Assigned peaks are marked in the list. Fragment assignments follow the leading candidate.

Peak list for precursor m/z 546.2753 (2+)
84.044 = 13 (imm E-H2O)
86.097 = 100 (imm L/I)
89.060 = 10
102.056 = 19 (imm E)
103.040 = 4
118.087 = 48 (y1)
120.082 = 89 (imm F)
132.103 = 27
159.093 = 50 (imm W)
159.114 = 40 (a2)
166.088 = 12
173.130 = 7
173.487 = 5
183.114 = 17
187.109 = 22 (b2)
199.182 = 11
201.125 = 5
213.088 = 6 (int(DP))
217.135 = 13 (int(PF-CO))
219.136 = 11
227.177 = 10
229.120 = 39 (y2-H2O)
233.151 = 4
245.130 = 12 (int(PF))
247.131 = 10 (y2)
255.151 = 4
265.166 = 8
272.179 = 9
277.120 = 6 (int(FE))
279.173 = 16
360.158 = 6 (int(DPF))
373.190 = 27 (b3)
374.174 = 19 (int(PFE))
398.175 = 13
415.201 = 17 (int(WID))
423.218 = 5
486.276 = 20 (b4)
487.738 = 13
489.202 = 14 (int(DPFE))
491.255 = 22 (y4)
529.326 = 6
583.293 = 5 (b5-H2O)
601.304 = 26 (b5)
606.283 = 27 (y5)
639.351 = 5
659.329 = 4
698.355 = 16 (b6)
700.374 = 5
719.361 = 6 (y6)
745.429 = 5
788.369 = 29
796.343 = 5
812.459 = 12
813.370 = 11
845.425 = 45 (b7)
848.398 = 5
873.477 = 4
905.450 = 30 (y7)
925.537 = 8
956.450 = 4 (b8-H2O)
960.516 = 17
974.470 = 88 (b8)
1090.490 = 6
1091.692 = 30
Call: SVWIDPFEV
Est. probability: 99%
Also possible: none found
Molecular formula: C53H74N10O15
Monoisotopic mass: 1090.5335 Da
Error: +2.3 ppm
Intensity explained: 71%
Backbone bonds with an ion: 7 of 8
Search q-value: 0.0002
Neutral mass: 1090.536 Da
Residues whose order the peaks leave open: S1-V2

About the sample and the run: The sample was taken from Homo sapiens. Conditions of this sample: run type: fraction series; strain: SK-N-MC expressing HLA-A*02:01; material: cells; health: Ewing sarcoma; treatment: untreated; extract: HLA class I peptides (bb7.2 immunoprecipitation); fraction: 4. Was there a digestion step? No, the peptides were measured without protease treatment. The mass spectrometer was Orbitrap Fusion.